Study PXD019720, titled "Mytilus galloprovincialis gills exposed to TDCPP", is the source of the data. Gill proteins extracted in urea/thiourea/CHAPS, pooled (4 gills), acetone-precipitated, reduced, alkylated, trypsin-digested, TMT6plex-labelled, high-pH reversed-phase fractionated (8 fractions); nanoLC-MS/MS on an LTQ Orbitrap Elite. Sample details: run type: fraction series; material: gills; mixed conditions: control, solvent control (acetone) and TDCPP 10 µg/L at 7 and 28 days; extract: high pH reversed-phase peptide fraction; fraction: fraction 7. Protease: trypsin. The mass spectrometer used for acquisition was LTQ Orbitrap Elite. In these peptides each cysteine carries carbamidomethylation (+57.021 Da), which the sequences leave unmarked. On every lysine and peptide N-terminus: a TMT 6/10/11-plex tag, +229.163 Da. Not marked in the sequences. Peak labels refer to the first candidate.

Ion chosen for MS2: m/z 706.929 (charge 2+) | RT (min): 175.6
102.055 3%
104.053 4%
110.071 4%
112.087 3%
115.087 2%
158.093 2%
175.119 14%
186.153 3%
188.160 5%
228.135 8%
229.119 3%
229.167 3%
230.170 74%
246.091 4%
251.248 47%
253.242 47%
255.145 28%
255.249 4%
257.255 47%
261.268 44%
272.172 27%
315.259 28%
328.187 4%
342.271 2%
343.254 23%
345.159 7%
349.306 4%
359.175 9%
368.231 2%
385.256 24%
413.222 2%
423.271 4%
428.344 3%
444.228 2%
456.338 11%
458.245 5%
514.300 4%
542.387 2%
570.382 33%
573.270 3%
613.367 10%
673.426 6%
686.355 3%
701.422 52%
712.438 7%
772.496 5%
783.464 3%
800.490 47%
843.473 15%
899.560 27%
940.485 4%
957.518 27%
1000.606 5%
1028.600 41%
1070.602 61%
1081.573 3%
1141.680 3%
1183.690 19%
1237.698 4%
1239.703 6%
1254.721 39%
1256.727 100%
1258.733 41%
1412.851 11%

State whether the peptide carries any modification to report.
No reportable modification.

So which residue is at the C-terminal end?
Arginine (R)

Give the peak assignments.
175.12 is y1 +R, 272.17 is y2 +P, 385.26 is y3 +I, 514.30 is y4 +E, 613.37 is y5 +V, 712.44 is y6 +V, 843.47 is y7 +M, 957.52 is y8 +N, 1070.60 is y9 +L, 343.25 is b1 +I, 456.34 is b2 +L, 570.38 is b3 +N, 701.42 is b4 +M, 800.49 is b5 +V, 899.56 is b6 +V, 1028.60 is b7 +E, 1141.68 is b8 +I, 158.09 is y1-NH3, 255.15 is y2-NH3, 368.23 is y3-NH3, 940.49 is y8-NH3, 783.46 is b5-NH3, 315.26 is a1, 428.34 is a2, 542.39 is a3, 673.43 is a4, 772.50 is a5, 1000.61 is a7, 1412.85 is parent, 228.14 is int. LN, 229.12 is int. VE, 246.09 is int. NM, 328.19 is int. VVE, 345.16 is int. NMV, 359.18 is int. LNM, 444.23 is int. NMVV, 458.25 is int. LNMV, 102.06 is Imm-E, 104.05 is Imm-M, 112.09 is Imm-R-NH3, 230.17 is intact tag

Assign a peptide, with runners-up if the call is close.
ILNMVVEIPR 99%

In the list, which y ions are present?
y1, y2, y3, y4, y5, y6, y7, y8 and y9.